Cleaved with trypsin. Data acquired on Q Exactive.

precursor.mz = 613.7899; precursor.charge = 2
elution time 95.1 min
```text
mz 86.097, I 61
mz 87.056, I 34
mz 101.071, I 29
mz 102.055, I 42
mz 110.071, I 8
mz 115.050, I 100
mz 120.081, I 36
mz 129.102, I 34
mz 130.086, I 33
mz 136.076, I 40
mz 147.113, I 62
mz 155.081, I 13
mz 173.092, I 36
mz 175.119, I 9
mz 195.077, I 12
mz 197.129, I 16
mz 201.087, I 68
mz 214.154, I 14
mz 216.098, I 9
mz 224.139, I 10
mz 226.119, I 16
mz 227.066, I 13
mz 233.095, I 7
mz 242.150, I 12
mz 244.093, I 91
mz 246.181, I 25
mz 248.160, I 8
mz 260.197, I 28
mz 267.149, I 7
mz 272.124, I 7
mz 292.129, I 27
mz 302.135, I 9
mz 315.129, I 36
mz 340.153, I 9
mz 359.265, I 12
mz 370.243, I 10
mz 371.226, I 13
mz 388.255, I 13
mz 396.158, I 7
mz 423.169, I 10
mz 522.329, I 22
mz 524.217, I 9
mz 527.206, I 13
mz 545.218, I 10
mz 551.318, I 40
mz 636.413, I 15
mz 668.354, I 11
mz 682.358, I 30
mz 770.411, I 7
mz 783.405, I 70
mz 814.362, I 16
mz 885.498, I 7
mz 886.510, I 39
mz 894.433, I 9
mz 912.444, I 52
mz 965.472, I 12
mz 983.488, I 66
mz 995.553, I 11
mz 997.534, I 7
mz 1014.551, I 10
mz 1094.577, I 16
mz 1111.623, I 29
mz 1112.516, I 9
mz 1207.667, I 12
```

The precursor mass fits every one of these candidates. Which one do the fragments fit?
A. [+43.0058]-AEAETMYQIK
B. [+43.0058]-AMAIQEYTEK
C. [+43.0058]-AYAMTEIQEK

A: [+43.0058]-AEAETMYQIK.

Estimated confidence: 0.85
Fragment assignments: 115.050 -> b1, 244.093 -> b2, 783.405 -> y6, 201.087 -> int. EA, 983.488 -> y8, 147.113 -> y1, 86.097 -> Imm-L/I, 912.444 -> y7, 102.055 -> Imm-E, 551.318 -> y4, 136.076 -> Imm-Y, 315.129 -> b3, 173.092 -> int. EA-28, 129.102 -> y1-18, 87.056 -> a1, 130.086 -> y1-17, 682.358 -> y5, 101.071 -> Imm-Q, 260.197 -> y2, 292.129 -> int. YQ, 214.154 -> int. QI-28, 388.255 -> y3, 371.226 -> y3-17, 527.206 -> b5-18, 242.150 -> int. QI, 965.472 -> y8-18, 545.218 -> b5, 370.243 -> y3-18, 423.169 -> int. MYQ, 302.135 -> int. AET, 894.433 -> y7-18, 1112.516 -> y9, 216.098 -> a2, 524.217 -> int. TMYQ, 396.158 -> int. TMY, 233.095 -> int. TM